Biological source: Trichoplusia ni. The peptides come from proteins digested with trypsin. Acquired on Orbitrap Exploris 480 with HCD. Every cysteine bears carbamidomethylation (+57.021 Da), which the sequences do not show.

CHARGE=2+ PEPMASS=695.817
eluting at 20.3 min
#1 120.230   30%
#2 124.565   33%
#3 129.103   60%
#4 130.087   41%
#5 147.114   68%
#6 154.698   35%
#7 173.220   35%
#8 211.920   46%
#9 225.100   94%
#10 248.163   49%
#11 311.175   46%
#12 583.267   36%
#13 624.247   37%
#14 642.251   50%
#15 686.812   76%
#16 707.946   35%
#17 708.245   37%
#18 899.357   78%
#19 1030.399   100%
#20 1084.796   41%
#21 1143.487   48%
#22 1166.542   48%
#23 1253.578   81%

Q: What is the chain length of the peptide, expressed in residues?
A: Length: 12 residues.

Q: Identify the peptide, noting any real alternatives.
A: HSDSNTQEMLTK, probability 99%

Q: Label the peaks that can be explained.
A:
- 147.114: y1
- 248.163: y2
- 1166.542: y10
- 1253.578: y11
- 225.100: b2
- 642.251: b6
- 899.357: b8
- 1030.399: b9
- 1143.487: b10
- 129.103: y1-H2O
- 130.087: y1-NH3
- 624.247: b6-H2O
- 686.812: precursor-H2O^2